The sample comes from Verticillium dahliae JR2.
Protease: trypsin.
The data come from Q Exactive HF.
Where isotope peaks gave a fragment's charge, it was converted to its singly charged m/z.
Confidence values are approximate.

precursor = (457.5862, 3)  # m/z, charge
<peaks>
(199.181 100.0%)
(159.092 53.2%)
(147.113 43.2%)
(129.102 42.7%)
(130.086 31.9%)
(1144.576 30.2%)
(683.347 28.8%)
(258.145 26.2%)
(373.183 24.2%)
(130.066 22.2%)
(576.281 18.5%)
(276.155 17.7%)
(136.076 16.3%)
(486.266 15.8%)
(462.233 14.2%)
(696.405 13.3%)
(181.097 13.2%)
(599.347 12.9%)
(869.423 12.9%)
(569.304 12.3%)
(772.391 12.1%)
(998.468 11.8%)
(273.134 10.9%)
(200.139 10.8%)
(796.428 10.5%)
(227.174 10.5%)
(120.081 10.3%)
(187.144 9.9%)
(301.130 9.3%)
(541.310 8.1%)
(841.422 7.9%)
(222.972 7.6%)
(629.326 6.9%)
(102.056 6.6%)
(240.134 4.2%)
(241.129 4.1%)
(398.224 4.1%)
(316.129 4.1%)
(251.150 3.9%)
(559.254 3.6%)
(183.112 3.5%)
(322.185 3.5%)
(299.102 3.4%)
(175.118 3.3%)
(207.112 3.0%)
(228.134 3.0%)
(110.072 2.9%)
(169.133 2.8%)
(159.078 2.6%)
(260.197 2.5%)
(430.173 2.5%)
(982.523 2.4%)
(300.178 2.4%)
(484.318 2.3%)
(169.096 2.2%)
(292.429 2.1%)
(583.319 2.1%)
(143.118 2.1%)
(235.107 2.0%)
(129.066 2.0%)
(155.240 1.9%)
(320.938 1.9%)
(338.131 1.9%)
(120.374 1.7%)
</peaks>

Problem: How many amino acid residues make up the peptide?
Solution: The peptide is 11 residues long.

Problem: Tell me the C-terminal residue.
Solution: Lysine, symbol K.

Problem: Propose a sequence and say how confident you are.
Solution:
1) LITRDPVNWEK - high, 99%

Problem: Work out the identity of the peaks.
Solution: y1 (147.113) | y2 (276.155) | y3 (462.233) | y4 (576.281) | y6 (772.391) | y9 (1144.576) | y10^2 (629.326) | b2 (227.174) | b4 (484.318) | b5 (599.347) | b5^2 (300.178) | b6 (696.405) | y1-18 (129.102) | y1-17 (130.086) | y2-18 (258.145) | y2-17^2 (130.066) | y4-17 (559.254) | y7-18 (869.423) | a2 (199.181) | internal-NW-28 (273.134) | internal-NW (301.130) | internal-WE (316.129) | internal-TRD (373.183) | internal-NWE (430.173) | internal-ITRD (486.266) | immonium E (102.056) | immonium W (159.092)